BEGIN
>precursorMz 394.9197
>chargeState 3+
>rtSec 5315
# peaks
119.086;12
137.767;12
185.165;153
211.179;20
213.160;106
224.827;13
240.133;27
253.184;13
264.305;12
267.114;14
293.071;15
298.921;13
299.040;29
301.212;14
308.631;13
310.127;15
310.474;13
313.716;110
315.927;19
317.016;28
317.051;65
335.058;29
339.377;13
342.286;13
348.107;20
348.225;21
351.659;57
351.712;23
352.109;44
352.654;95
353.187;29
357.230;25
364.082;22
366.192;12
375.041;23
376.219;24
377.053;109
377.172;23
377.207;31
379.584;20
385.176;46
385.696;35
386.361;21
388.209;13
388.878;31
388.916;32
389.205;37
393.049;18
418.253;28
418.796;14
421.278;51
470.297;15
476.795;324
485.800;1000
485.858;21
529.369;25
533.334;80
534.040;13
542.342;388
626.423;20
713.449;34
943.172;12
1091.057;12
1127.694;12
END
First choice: VLEKSPGKLLV
Est. probability: 99%
Competing matches: n/a
Mods: none
Formula: C55H99N13O15
Bond coverage: 8 of 10
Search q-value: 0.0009
Stretches of unproven order: G7-L9
Fragment ions: y9++ 485.800, y10++ 542.342, b9++ 476.795, a2 185.165, y6++ 313.716, b2 213.160, b10++ 533.334, y8++ 421.278, y7 713.449, precursor-H2O+++ 388.916, y7++ 357.230, y5 529.369, y7-H2O++ 348.225, y6 626.423, b4 470.297

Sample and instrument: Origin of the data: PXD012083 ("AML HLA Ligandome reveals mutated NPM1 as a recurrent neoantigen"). The origin of the sample is Homo sapiens. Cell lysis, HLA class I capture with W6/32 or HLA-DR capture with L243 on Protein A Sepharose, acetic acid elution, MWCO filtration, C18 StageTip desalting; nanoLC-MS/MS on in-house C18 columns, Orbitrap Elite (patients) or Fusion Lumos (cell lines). Experimental condition: material: peripheral blood mononuclear cells; clinical group: acute myeloid leukemia; extract: HLA-bound peptides (immunoprecipitation). Digestion enzyme: none used. Note that fragmentation was by CID.